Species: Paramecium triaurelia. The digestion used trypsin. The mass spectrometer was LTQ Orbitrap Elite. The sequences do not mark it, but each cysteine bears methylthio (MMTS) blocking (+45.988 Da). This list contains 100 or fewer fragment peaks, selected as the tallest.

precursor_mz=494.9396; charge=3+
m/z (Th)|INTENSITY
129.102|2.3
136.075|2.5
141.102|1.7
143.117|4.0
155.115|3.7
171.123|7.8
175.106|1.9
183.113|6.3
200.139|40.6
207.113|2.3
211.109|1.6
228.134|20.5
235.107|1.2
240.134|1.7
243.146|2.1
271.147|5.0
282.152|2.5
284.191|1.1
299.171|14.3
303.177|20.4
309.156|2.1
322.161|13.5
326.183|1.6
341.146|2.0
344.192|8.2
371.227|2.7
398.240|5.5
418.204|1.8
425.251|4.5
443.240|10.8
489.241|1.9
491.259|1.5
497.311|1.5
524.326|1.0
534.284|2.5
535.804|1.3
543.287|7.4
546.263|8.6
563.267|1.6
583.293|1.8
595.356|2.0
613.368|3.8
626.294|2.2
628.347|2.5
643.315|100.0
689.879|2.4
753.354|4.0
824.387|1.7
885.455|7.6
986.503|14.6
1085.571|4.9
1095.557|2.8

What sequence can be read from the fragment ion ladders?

The precursor, m/z 494.9396 with charge state 3+, has neutral mass 1481.797 Da.

y ions: C-terminus first, starting mass water plus a proton (19.018):
y2 303.177: +284.159 = a gap (could be Q + R, in either order)
y3 418.204: +115.027 = D
y4 489.241: +71.037 = A
y5 546.263: +57.022 = G
y6 643.315: +97.052 = P
y? 885.455: +242.140 = a gap (could be E + L/I, or K + N, in either order)
y? 986.503: +101.048 = T
y? 1085.571: +99.068 = V
Delta (MH+ - last y): 397.23 = a gap, not read here

Stepping through the b ions from the N-terminus, beginning from a proton (1.007):
b2 228.134: +227.127 = a gap (could be A + R, or L/I + N, or Q + V, in either order)
b3 299.171: +71.037 = A
b4 398.240: +99.069 = V
b5 497.311: +99.071 = V

Result: <gap 227.127>AVVT<gap 242.140>PGAD<gap 284.159>, incomplete where a mass is shown.

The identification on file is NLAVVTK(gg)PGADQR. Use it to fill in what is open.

227.127: NL, 227.127 by calculation
242.140: K(gg), 242.138 by calculation
284.159: QR, 284.160 by calculation
Peptide mass: 1481.795 Da (calculated).

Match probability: 90%
Explained peaks: [(303.177, "y2"), (418.204, "y3"), (489.241, "y4"), (546.263, "y5"), (643.315, "y6"), (322.161, "y6^2"), (885.455, "y7"), (986.503, "y8"), (1085.571, "y9"), (543.287, "y9^2"), (628.347, "y11^2"), (228.134, "b2"), (299.171, "b3"), (398.240, "b4"), (497.311, "b5"), (626.294, "y6-NH3"), (534.284, "y9-H2O^2"), (211.109, "b2-NH3"), (200.139, "a2"), (326.183, "internal TK(gg)-H2O"), (341.146, "internal PGAD"), (344.192, "internal TK(gg)"), (371.227, "internal AVVT")]